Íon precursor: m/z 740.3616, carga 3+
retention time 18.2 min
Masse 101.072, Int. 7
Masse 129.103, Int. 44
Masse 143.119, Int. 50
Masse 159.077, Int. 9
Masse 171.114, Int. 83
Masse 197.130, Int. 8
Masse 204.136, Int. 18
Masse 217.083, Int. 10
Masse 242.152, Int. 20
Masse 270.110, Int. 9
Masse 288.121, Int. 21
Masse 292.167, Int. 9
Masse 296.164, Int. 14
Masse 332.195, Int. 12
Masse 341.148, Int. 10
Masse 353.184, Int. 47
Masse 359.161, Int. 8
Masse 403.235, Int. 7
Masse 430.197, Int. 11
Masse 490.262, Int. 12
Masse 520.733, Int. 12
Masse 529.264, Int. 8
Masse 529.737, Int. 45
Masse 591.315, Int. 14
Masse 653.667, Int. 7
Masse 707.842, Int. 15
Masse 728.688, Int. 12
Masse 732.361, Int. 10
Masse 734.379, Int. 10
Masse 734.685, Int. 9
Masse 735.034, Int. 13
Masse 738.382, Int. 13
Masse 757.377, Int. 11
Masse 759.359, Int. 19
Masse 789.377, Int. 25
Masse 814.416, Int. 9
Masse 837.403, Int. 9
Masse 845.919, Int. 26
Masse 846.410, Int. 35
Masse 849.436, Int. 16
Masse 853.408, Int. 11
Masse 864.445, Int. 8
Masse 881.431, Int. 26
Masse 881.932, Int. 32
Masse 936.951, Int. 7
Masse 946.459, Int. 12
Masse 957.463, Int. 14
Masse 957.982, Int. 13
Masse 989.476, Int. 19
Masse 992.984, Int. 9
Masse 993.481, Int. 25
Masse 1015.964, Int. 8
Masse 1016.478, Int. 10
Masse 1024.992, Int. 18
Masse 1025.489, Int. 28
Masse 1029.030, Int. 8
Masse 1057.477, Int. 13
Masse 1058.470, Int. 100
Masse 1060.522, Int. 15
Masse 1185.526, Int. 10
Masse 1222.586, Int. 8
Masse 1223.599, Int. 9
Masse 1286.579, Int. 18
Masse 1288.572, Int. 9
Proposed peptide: VAASEALYKTQGM(+15.99)DFTSAQGK 99%
Chemical formula: C95H151N25O34S
Precursor mass error: +2.4 ppm
Matched intensity: 63%
Peak annotations:
* 171.114 = b2
* 143.119 = a2
* 129.103 = y1-H2O
* 881.932 = y16^2 iso1
* 1025.489 = y19^2 iso1
* 845.919 = y15^2
* 881.431 = y16^2
* 789.377 = y14^2
* 288.121 = int(ASE)
* 242.152 = b3
* 989.476 = y18^2
* 204.136 = y2
* 1286.579 = y12
* 1024.992 = y19^2
* 849.436 = y16-CH4SO^2
* 707.842 = y13^2
* 1060.522 = y20^2
* 591.315 = y6
* 296.164 = y6^2
* 738.382 = y7
* 1057.477 = y10
* 332.195 = y3
* 520.733 = y10-NH3^2
* 490.262 = y5
* 757.377 = y14-CH4SO^2
* 853.408 = y8
* 1185.526 = y11
* 1016.478 = y19-NH3^2
* 217.083 = int(SE)
* 732.361 = b14-H2O^2
* 270.110 = int(ASE-H2O)
* 159.077 = int(AS)
* 292.167 = int(YK)
* 734.685 = precursor-NH3^3
* 1223.599 = y12-CH4SO iso1
* 837.403 = y15-NH3^2
* 529.264 = b6
* 1222.586 = y12-CH4SO
* 359.161 = int(AASE)
* 101.072 = immonium Q
* 936.951 = y17-H2O^2
* 403.235 = y4

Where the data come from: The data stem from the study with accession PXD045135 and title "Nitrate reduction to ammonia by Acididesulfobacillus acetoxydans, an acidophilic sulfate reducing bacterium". The sample was obtained from Acididesulfobacillus acetoxydans. The sample: strain: DSM 29876; material: cells; medium: anoxic basal medium with glycerol and yeast extract; time: mid-exponential phase; treatment: sulfate as electron acceptor (20 mM sulfate). The proteins had been digested by trypsin. The peptide ions were fragmented by HCD; the mass spectrometer was Orbitrap Exploris 480.